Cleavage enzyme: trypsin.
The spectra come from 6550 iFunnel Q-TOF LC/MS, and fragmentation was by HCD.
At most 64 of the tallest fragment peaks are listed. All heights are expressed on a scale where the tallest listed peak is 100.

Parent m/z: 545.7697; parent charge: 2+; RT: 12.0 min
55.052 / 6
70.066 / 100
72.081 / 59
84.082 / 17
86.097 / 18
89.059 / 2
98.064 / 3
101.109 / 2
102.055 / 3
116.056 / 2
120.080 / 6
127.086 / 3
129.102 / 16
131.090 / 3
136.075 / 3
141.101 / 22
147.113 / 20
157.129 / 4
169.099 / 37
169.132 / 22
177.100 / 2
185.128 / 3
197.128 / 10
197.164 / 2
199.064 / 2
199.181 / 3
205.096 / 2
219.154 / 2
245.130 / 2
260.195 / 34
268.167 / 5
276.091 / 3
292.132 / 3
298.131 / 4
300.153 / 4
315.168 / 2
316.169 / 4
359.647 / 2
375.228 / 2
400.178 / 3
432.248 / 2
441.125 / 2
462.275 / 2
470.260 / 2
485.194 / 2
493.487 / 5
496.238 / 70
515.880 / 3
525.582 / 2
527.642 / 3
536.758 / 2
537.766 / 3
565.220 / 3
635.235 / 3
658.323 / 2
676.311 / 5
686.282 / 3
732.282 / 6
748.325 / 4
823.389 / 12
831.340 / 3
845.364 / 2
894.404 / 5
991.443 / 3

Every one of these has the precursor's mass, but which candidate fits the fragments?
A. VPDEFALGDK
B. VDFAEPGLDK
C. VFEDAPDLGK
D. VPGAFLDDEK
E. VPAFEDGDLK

Answer: E

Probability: 99%
Peak assignments:
70.07	Imm-P
72.08	Imm-V
84.08	Imm-K-NH3
86.10	Imm-L/I
102.06	Imm-E
120.08	Imm-F
129.10	y1-H2O
141.10	int. PA-CO
147.11	y1
169.10	int. PA
169.13	a2
197.13	b2
260.20	y2
268.17	b3
375.23	y3
432.25	y4
496.24	y9^2+
676.31	y6
823.39	y7
831.34	b8
894.40	y8